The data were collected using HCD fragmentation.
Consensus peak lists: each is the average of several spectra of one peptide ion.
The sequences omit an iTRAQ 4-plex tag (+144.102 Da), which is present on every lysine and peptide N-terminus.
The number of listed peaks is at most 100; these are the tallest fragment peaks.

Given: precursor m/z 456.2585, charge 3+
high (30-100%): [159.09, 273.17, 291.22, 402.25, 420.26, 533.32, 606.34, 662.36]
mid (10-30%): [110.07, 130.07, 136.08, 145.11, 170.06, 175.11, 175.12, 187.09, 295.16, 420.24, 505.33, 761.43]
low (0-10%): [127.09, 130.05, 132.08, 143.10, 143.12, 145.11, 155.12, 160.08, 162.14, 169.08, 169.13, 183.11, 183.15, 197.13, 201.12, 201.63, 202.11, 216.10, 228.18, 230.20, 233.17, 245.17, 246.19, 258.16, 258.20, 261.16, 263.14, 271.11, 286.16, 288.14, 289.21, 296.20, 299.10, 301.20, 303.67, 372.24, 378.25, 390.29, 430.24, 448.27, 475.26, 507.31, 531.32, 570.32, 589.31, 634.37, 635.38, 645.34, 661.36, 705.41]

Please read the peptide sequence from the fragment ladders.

In neutral form, the 3+ precursor at m/z 456.2585 has a mass of 1365.754 Da.

Reading the y ions from the C-terminus, with water plus a proton (19.018) as the start:
y1 291.22: +272.20 = K(+144.10)
y2 420.26: +129.04 = E
y3 606.34: +186.08 = W
y4 705.41: +99.07 = V
Between the last y ion and the whole peptide (MH+): 661.35 = a stretch of undetermined residues

With a proton (1.007) as the starting point, the b ladder from the N-terminus reads:
b1 273.17: +272.16 = Q with the terminal +144.10
b2 420.24: +147.07 = F
b3 533.32: +113.08 = L/I
b4 662.36: +129.04 = E
b5 761.43: +99.07 = V
From the last b ion to the whole peptide (MH+ - H2O): 587.32 = a stretch of undetermined residues

The matched peptide reads QFLEVWEK and has a calculated mass of 1365.754 Da. These steps cannot tell L from I.

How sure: near certain, 99%
Peak identities: 159.09 -> immonium W | 291.22 -> y1 | 662.36 -> b4 | 420.26 -> y2 | 606.34 -> y3 | 402.25 -> y2-18 | 533.32 -> b3 | 273.17 -> b1 | 295.16 -> y3-17^2 | 420.24 -> b2 | 145.11 -> tag ion | 761.43 -> b5 | 505.33 -> a3 | 634.37 -> a4 | 245.17 -> a1 | 286.16 -> int VW | 705.41 -> y4 | 303.67 -> y3^2 | 201.63 -> y2-18^2 | 589.31 -> y3-17 | 645.34 -> b4-17 | 258.16 -> int VW-28 | 233.17 -> int FL-28 | 261.16 -> int FL